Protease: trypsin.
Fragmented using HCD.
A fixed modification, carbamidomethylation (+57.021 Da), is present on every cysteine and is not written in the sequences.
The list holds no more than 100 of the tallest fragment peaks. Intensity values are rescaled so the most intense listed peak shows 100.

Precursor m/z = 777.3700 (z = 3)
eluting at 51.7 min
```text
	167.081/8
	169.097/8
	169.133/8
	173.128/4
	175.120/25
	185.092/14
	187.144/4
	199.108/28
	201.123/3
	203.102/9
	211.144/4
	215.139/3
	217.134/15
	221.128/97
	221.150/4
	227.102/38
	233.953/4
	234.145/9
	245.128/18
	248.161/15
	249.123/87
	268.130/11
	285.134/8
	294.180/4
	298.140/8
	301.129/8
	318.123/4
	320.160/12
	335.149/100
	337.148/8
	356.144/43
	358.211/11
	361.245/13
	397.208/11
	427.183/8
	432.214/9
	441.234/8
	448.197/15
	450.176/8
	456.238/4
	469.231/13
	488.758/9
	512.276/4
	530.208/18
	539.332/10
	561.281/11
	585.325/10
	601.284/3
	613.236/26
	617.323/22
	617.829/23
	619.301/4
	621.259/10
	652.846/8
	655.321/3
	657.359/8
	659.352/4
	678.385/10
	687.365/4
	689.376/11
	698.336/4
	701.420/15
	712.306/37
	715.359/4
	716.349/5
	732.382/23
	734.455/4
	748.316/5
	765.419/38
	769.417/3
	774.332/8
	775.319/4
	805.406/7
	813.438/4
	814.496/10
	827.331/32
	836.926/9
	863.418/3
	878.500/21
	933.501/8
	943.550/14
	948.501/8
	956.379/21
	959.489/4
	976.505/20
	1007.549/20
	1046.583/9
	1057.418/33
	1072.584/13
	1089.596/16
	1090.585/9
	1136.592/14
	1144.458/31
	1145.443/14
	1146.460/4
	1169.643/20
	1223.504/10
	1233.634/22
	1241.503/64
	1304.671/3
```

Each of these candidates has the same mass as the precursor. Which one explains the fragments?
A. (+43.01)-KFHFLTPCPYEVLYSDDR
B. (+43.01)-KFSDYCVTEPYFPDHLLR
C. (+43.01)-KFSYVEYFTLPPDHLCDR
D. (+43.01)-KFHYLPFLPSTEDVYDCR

The peptide is (+43.01)-KFHYLPFLPSTEDVYDCR (D). Matched fragment ions of the b and y series: 2 for A, 1 for B, 3 for C and 17 for D.

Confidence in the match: secure
Identified fragments: 175.120 -> y1, 335.149 -> y2, 450.176 -> y3, 613.236 -> y4, 712.306 -> y5, 827.331 -> y6, 956.379 -> y7, 1057.418 -> y8, 1144.458 -> y9, 1241.503 -> y10, 621.259 -> y10²⁺, 456.238 -> b3, 619.301 -> b4, 732.382 -> b5, 976.505 -> b7, 488.758 -> b7²⁺, 1089.596 -> b8, 318.123 -> y2-NH3, 1223.504 -> y10-H2O, 601.284 -> b4-H2O, 715.359 -> b5-NH3, 959.489 -> b7-NH3, 358.211 -> internal LPF, 448.197 -> internal FHY, 530.208 -> internal PSTED, 561.281 -> internal FHYL